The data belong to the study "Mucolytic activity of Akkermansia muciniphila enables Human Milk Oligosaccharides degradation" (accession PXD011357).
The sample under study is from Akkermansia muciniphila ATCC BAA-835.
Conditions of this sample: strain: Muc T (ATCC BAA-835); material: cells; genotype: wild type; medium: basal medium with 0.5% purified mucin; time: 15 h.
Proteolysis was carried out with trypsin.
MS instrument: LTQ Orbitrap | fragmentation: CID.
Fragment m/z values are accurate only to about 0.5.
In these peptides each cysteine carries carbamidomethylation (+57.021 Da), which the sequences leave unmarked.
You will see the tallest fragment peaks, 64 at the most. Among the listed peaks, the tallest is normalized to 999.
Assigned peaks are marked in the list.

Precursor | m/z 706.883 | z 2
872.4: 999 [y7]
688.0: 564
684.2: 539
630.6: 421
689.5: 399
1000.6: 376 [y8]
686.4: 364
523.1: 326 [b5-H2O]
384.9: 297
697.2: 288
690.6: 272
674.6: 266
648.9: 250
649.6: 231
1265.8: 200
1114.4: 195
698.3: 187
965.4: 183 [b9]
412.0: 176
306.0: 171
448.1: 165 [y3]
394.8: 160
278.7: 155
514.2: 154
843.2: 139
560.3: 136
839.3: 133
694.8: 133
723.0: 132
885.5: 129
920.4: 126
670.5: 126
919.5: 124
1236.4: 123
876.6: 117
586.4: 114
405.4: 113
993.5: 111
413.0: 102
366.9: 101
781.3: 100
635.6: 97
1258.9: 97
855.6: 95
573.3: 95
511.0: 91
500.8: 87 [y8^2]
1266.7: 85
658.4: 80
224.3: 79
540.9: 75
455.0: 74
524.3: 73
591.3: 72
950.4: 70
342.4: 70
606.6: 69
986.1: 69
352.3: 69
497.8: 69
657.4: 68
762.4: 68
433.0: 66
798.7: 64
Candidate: EIGIQPDVIICR
Certainty: fairly confident
Mods: only the fixed ones
Formula: C61H105N17O19S
Explained intensity: 19%
Bond coverage: 3 of 11
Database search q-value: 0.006
Species: Akkermansia muciniphila
Neutral mass: 1411.751 Da
Stretches of unproven order: E1-I4, P6-I9, I10-R12